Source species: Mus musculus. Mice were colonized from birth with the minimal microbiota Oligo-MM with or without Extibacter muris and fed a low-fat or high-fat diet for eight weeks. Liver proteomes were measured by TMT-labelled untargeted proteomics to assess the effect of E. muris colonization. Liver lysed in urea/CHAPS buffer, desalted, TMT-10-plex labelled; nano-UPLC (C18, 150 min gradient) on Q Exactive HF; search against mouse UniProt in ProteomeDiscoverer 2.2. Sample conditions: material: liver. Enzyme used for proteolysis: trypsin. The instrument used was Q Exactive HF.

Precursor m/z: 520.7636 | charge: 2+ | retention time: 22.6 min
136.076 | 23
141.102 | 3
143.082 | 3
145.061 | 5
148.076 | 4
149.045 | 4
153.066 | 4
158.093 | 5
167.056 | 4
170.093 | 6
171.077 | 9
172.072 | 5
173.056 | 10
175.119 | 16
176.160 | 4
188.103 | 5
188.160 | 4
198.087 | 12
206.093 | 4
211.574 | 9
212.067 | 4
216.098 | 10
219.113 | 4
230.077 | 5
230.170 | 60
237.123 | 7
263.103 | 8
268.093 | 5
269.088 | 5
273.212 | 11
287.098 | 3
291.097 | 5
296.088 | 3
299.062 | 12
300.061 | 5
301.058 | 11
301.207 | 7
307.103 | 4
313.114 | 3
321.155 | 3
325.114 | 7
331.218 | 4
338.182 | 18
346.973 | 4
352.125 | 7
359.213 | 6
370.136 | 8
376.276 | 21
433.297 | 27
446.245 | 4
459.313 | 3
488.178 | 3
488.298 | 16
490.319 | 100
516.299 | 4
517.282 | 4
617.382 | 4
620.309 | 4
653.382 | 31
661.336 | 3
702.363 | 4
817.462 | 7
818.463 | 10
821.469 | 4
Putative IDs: {"GDNTYGGK[TMT6plex]": "99%"}
Modified residues: a TMT 6/10/11-plex tag on K8
Precursor mass error: -1.0 ppm
Matched intensity: 47%
Bond coverage: 6 of 7
Protein match: Sterol carrier protein 2 (Scp2, P32020)
Location: 334-341
Organism: Mus musculus
Residues whose order the peaks leave open: G1-D2
Fragment assignments:
136.076 immonium Y
145.061 a2
173.056 b2
230.170 intact tag
269.088 b3-H2O
287.098 b3
370.136 b4-H2O
376.276 y1
433.297 y2
490.319 y3
653.382 y4